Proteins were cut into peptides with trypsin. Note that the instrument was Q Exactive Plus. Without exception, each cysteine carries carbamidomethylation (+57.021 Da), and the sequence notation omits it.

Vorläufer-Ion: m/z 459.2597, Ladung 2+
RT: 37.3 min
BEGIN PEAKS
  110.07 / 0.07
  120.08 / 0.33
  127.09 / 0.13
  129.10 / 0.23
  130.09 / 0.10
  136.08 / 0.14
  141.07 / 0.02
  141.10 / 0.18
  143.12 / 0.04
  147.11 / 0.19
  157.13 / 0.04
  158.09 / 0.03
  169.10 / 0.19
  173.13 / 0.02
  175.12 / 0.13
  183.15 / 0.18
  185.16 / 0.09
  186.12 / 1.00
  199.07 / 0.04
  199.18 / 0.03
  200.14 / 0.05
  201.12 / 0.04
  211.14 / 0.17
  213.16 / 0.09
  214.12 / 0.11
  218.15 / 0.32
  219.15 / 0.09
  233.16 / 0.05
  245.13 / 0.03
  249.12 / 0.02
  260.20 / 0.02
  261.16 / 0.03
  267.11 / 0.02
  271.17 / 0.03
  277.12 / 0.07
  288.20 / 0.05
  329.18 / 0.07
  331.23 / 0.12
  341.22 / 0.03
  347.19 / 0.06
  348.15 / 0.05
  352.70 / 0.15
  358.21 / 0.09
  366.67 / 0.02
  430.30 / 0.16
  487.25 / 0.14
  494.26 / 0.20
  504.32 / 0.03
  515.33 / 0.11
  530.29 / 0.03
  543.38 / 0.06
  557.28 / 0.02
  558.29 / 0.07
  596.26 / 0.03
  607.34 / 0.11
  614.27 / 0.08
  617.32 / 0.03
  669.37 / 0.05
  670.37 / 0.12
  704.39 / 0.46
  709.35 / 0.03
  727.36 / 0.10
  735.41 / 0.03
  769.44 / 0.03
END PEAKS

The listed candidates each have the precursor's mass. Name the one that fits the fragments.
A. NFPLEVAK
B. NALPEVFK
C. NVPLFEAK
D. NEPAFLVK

Result: C, NVPLFEAK.

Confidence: 0.99
Ions assigned: y1 at 147.11, y2 at 218.15, y3 at 347.19, y4 at 494.26, y5 at 607.34, y6 at 704.39, y6++ at 352.70, b2 at 214.12, y1-H2O at 129.10, y1-NH3 at 130.09, y2-H2O at 200.14, y2-NH3 at 201.12, y3-H2O at 329.18, a2 at 186.12, int PL-CO at 183.15, int PL at 211.14, int LF-CO at 233.16, int FE-CO at 249.12, int LF at 261.16, int FE at 277.12, int FEA at 348.15, int PLF at 358.21, int PLFE at 487.25, int PLFEA at 558.29, immonium F at 120.08